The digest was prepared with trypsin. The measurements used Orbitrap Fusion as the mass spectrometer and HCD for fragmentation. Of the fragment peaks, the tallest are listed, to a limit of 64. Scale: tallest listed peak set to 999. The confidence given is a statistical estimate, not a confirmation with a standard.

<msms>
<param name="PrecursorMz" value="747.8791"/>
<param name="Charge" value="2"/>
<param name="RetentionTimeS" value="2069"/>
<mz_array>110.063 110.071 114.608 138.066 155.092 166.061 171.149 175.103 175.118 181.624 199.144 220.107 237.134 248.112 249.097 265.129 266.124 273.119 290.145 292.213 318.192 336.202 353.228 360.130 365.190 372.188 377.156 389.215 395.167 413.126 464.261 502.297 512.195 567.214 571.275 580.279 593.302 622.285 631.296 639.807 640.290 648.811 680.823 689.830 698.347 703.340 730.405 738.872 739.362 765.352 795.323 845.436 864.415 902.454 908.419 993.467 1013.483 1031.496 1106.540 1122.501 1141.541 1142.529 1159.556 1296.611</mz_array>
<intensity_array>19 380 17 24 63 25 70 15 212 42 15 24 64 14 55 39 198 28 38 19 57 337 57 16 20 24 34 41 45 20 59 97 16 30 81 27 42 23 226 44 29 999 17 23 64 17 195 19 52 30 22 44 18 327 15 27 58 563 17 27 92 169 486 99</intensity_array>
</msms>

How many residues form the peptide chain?
Residue count: 13.

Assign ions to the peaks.
y_1 (175.118), y_2 (290.145), y_3 (389.215), y_4 (502.297), y_6 (730.405), y_7 (845.436), y_8 (902.454), y_9 (1031.496), y_10 (1159.556), y_10++ (580.279), y_11 (1296.611), y_11++ (648.811), y_12++ (698.347), b_2 (199.144), b_3 (336.202), b_4 (464.261), b_5 (593.302), b_7 (765.352), b_8 (864.415), b_9 (993.467), b_10 (1106.540), y_2-NH3 (273.119), y_3-NH3 (372.188), y_9-H2O (1013.483), y_10-H2O (1141.541), y_10-NH3 (1142.529), y_10-H2O++ (571.275), y_11-H2O++ (639.807), y_11-NH3++ (640.290), y_12-NH3++ (689.830), b_3-H2O (318.192), a_2 (171.149), parent-H2O++ (738.872), parent-NH3++ (739.362), internal VH (237.134), internal HQ (266.124), internal VHQ (365.190), internal HQE-H2O (377.156), internal HQE (395.167), immonium H (110.071)

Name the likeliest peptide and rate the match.
1) VVHQEGDVEIVDR (secure, 99%)

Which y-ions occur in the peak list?
y1, y2, y3, y4, y6, y7, y8, y9, y10, y11 and y12.